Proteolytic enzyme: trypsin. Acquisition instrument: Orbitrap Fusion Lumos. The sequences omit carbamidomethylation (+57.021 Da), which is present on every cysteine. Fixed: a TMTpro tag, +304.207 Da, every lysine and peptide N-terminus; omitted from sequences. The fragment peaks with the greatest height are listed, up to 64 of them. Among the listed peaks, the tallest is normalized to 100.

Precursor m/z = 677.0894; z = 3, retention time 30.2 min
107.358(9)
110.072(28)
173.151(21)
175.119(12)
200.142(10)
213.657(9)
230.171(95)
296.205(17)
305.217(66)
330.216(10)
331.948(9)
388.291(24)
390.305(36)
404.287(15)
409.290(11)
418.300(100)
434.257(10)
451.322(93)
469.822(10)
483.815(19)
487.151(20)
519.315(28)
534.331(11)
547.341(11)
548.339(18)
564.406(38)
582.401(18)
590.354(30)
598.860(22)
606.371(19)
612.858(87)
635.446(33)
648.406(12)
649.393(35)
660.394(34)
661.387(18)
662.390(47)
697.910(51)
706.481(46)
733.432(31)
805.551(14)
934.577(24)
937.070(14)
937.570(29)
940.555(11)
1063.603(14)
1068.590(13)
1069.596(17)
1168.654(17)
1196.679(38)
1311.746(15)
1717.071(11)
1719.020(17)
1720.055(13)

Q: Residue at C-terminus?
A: The residue is lysine (K).

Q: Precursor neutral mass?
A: First m/z − 1.00728, then × 3: 2028.246 Da.

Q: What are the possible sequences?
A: KTQEEVAALK
ID confidence: 99%

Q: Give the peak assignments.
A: {"451.322": "y1", "612.858": "b5^2", "305.217": "cleaved tag", "697.910": "b7^2", "662.390": "b6^2", "706.481": "y4", "564.406": "y2", "635.446": "y3", "733.432": "b8^2", "483.815": "b3^2", "548.339": "b4^2", "805.551": "y5"}

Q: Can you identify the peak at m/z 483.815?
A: The signal at m/z 483.815 corresponds to b3^2, namely the first 3 residues (KTQ), charge 2+.

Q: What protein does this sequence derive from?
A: ELKS/Rab6-interacting/CAST family member 1 (Erc1, Q99MI1), residues 957 to 966.